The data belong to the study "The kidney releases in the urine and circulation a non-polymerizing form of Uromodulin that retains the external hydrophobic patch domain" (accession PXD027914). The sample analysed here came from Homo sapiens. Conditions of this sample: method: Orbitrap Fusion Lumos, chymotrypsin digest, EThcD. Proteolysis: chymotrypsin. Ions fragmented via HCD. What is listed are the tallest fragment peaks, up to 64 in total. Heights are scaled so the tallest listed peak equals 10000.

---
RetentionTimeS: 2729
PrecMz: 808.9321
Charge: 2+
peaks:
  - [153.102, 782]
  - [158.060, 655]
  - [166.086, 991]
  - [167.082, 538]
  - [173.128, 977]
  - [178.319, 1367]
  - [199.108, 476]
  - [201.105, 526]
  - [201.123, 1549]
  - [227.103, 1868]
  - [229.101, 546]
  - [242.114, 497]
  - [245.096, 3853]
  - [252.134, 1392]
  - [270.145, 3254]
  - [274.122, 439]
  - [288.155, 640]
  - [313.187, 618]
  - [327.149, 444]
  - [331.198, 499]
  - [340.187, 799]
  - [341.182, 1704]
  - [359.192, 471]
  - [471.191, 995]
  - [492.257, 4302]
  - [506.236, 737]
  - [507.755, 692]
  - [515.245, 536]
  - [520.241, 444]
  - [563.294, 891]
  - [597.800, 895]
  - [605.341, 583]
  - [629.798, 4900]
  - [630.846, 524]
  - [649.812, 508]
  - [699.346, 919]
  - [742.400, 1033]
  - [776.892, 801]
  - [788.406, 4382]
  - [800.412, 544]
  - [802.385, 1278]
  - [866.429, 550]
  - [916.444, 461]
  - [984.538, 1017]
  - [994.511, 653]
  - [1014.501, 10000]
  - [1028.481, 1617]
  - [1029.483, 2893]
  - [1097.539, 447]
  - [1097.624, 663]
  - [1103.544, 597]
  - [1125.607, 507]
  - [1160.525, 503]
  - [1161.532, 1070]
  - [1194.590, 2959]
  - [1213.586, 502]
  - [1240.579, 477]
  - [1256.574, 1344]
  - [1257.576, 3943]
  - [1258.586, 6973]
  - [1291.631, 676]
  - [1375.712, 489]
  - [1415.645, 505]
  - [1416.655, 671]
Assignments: {"492.257": "y4+", "520.241": "b5+", "605.341": "y5+", "630.846": "y10++", "742.400": "y6+", "800.412": "parent-NH3++", "984.538": "y8+", "994.511": "b9-H2O+", "1097.624": "y9+", "1125.607": "b10+", "1375.712": "y11+"}
Peptide matches:
1) AAVDYINKHLPRGY | 90%
Modifications: none; Monoisotopic mass: 1615.8471 Da; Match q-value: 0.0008; Source protein: Alpha-2-HS-glycoprotein (AHSG, P12763); Position in protein: 43-56; Observed mass: 1615.850 Da; Order not fixed by the main ion series: A1-V3, N7-K8, P11-Y14
Likely also present: VTSAPM[Oxidation]PEPQAPGRY (2+), giving b2+ 201.123, b3+ 288.155, b4+ 359.192, y5+ 563.294, y7+ 788.406, y9+ 1014.501, y10+ 1161.532, y11+ 1258.586, y13+ 1416.655